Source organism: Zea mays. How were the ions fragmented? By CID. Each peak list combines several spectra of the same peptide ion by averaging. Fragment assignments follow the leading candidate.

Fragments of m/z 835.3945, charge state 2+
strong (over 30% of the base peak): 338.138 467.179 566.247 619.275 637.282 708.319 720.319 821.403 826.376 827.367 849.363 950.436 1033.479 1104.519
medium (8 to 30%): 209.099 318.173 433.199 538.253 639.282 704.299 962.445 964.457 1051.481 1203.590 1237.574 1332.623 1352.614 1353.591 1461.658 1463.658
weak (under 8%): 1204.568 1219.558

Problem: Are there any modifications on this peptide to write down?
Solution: No, nothing to report.

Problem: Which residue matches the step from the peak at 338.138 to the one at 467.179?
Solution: The separation is 129.041, consistent with glutamate (E) at residue mass 129.043.

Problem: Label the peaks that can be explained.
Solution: b2 209.099 | y3 318.173 | b3 338.138 | y4 433.199 | b4 467.179 | a5 538.253 | b5 566.247 | y5 619.275 | b6 637.282 | b7 708.319 | y6 720.319 | b8 821.403 | prec-18(2+) 826.376 | y7 849.363 | b9 950.436 | y8 962.445 | y9 1033.479 | b10 1051.481 | y10 1104.519 | y11 1203.590 | b11-18 1219.558 | b11 1237.574 | y12 1332.623 | b12 1352.614 | y13 1461.658

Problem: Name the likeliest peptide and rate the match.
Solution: HAEEVAALETWDNGK
P(correct): 0.99

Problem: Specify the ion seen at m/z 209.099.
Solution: m/z 209.099 is identified as b2, representing the first 2 residues (HA), charge 1+.

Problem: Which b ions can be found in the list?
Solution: b2, b3, b4, b5, b6, b7, b8, b9, b10, b11 and b12.

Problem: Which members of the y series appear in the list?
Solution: y3, y4, y5, y6, y7, y8, y9, y10, y11, y12 and y13.